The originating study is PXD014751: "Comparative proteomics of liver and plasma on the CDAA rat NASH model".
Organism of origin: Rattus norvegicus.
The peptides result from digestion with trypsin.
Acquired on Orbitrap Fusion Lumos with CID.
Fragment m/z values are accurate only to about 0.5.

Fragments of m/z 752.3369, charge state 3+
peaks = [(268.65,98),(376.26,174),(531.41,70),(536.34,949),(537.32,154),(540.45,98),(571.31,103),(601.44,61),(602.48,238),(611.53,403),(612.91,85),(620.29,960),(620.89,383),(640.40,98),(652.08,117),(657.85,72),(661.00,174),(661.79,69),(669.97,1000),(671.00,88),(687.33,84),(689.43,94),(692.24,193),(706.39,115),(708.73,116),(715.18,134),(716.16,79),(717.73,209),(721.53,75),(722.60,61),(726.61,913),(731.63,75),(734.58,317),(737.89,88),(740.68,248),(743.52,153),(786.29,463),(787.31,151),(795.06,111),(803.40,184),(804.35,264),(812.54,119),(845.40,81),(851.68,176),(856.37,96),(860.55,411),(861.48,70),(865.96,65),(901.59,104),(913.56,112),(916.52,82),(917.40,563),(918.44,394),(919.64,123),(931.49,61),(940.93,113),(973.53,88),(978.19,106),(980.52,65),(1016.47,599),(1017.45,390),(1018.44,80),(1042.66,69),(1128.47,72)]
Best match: (ac)-EEEDSTALVC(cam)DNGSGLC(cam)K(tmt) [0.99]
Precursor mass error: -1.9 ppm
Peaks accounted for:
y2(2+) 268.65
y1 376.26
y2 536.34
y2 13C 537.32
y8(2+) 540.45
y9(2+) 620.29
y10-18(2+) 661.00
y10(2+) 669.97
y4-17 689.43
y4 706.39
b6-18 715.18
b6-18 13C 716.16
y11(2+) 726.61
b7-18 786.29
b7-18 13C 787.31
b15-18(2+) 795.06
b7 804.35
y13(2+) 812.54
y14(2+) 856.37
b16(2+) 860.55
y15(2+) 913.56
b8 917.40
b8 13C 918.44
b17-18(2+) 931.49
y16(2+) 978.19
b9 1016.47
b9 13C 1017.45
y17(2+) 1042.66